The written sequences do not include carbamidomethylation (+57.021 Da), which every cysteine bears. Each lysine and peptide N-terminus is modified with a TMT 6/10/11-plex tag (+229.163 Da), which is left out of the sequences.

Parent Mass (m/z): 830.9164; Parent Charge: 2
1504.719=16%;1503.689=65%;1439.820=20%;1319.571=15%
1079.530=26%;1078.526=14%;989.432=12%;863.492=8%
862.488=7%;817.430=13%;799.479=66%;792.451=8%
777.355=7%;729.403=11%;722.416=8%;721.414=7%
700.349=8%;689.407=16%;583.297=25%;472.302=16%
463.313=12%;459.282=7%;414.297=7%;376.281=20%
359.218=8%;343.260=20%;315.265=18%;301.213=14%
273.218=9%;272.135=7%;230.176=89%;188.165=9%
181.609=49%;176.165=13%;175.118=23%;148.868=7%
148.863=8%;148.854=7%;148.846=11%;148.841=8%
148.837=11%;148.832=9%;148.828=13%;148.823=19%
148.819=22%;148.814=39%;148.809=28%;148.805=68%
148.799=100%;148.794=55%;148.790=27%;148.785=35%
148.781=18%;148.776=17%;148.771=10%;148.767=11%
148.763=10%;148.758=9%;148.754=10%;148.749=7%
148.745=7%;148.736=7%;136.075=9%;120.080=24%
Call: IEQESFDFFNR [fairly confident, 90%]
PTMs: only the fixed ones
Chemical formula: C73[13C]4H110N17[15N]O23
Mass error: +5.2 ppm
Explained intensity: 12%
Precursor neutral mass: 1659.818 Da
Residues the ladder does not order: Q3-E4, S5-D7, F8-N10
Ions assigned: 120.08 -> immonium F; 175.12 -> y1; 272.14 -> y2-NH3; 315.27 -> a1; 343.26 -> b1; 472.30 -> b2; 583.30 -> y4; 729.40 -> b4; 1078.53 -> b7

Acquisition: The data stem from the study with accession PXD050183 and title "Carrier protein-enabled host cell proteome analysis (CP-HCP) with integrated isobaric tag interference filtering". Organism(s): Escherichia coli. Sample details: strain: DH5-alpha; material: cell lysate digest; medium: LB broth. Proteolysis was carried out with trypsin. Tandem mass spectra were obtained on Orbitrap Fusion by means of HCD fragmentation.